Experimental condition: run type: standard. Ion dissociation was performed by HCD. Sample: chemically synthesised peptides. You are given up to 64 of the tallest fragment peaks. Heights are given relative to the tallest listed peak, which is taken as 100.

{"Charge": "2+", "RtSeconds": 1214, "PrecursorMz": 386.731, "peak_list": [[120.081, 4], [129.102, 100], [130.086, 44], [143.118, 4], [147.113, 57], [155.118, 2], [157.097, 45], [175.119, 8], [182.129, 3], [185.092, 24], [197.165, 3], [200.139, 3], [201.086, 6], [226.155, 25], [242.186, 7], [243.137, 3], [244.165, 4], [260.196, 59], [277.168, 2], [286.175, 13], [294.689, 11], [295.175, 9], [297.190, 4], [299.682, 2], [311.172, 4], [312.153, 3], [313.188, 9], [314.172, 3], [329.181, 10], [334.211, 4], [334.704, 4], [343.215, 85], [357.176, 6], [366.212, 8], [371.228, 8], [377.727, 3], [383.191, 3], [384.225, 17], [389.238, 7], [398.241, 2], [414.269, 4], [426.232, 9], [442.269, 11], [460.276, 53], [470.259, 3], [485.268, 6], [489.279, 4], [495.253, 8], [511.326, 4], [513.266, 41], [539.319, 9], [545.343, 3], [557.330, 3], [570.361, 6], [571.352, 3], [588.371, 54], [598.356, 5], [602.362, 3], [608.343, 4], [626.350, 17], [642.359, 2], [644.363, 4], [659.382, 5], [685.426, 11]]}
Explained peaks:
129.102 → y1-H2O
130.086 → y1-NH3
147.113 → y1
157.097 → a2
185.092 → b2
200.139 → internal-KA
201.086 → internal-AE
226.155 → internal-PK
242.186 → y2-H2O
260.196 → y2
286.175 → y5-NH3²⁺
294.689 → y5²⁺
295.175 → b3-H2O
297.190 → internal-PKA
311.172 → internal-KAE-H2O
313.188 → b3
314.172 → internal-AEL
329.181 → internal-KAE
334.211 → y6-H2O²⁺
334.704 → y6-NH3²⁺
343.215 → y6²⁺
366.212 → b4-H2O
371.228 → y3-H2O
377.727 → prec-H2O²⁺
384.225 → b4
389.238 → y3
426.232 → internal-PKAE
442.269 → y4-H2O
460.276 → y4
485.268 → a5
495.253 → b5-H2O
513.266 → b5
539.319 → internal-PKAEL
570.361 → y5-H2O
588.371 → y5
608.343 → b6-H2O
626.350 → b6
685.426 → y6
Candidate: SPKAELK
Confidence: 99%
PTMs: none
Calculated mass: 771.4491 Da
Backbone bonds with an ion: 6 of 6
Probable second peptide in the scan: GLLDAKR [z=2] - y1 175.119, b5 470.259, y4 489.279, b6 598.356, y5 602.362